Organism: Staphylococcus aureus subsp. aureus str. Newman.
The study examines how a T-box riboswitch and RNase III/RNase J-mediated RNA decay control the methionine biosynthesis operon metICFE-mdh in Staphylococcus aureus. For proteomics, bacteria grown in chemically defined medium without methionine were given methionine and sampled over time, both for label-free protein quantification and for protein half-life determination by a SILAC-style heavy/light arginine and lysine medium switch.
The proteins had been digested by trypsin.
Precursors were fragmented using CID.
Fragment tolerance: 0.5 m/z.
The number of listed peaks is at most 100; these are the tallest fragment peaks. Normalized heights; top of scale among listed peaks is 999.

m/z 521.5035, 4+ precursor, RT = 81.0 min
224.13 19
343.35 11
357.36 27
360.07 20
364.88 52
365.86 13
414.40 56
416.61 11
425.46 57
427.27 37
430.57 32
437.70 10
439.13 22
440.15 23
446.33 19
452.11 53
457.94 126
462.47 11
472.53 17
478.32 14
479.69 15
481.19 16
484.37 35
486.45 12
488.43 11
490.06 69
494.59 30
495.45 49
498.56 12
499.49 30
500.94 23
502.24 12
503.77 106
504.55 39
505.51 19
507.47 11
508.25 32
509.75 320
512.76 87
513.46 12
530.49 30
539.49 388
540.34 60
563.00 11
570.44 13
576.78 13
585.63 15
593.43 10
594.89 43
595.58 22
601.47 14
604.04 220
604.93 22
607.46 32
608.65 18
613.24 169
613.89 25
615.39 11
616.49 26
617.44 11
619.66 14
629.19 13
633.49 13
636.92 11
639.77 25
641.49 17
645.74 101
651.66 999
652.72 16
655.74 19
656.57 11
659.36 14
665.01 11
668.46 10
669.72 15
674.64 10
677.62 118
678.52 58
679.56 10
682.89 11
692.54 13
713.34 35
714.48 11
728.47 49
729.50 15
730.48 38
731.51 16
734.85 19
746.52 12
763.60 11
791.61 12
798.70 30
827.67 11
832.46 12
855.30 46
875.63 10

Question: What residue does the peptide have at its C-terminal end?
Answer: R, that is, arginine.

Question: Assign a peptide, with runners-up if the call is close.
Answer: MDKLGANFEYSVSTLHDR
Confidence: confident, 99%

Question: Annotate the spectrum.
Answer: {"y3": 427.27, "y8^2": 457.94, "b9^2": 503.77, "y9^2": 539.49, "y10^2": 604.04, "y16^3": 613.24, "b6": 616.49, "b6+i": 617.44, "y17-18^3 or y17-17^3": 645.74, "y17^3": 651.66, "y11^2": 677.62, "y6": 728.47, "y6+i": 729.50, "b7": 730.48, "b7+i": 731.51, "y14^2": 798.70}

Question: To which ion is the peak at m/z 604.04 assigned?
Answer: For m/z 604.04, the assignment is y10^2: the last 10 residues (EYSVSTLHDR), charge 2+.